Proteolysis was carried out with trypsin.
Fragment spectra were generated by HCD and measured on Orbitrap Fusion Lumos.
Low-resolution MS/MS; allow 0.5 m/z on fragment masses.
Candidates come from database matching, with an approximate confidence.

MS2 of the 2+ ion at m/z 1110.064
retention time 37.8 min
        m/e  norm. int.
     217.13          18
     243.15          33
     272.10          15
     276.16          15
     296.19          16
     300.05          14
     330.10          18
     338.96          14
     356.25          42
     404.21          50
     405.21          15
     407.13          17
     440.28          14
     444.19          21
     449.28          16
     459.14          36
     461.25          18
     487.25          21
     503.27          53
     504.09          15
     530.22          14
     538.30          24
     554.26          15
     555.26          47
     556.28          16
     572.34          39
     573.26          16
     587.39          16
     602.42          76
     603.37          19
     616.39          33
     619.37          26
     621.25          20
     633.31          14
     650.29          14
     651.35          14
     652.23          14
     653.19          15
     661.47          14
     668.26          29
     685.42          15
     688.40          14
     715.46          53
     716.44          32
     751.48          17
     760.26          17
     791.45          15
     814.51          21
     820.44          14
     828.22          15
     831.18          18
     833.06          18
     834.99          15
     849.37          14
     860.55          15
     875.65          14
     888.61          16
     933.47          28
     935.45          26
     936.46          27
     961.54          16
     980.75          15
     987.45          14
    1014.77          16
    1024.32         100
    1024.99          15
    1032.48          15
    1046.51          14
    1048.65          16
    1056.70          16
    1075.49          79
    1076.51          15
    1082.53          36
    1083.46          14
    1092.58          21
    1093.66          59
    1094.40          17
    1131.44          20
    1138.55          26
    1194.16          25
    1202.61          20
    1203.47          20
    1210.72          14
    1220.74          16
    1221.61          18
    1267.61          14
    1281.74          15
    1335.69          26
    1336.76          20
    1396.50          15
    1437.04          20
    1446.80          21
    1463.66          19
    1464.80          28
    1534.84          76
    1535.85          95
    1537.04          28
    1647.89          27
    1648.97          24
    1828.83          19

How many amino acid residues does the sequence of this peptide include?
It contains 21 residues.

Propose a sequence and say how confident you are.
SEINQIAQDGDYAVIVVGAEK
Probability correct: 99%

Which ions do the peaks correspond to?
276.16: y2
404.21: y4
503.27: y5
602.42: y6
715.46: y7
814.51: y8
1048.65: y10
1220.74: y12
1335.69: y13
1463.66: y14
1534.84: y15
1647.89: y16
888.61: y17++
217.13: b2
330.10: b3
444.19: b4
572.34: b5
685.42: b6
554.26: b5-H2O
555.26: b5-NH3
405.21: y4 M+1
504.09: y5 M+1
556.28: b5-NH3 M+1
573.26: b5 M+1
603.37: y6 M+1
716.44: y7 M+1
1336.76: y13 M+1
1648.97: y16 M+1

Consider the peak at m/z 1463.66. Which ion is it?
m/z 1463.66 represents y14, namely the last 14 residues (QDGDYAVIVVGAEK), charge 1+.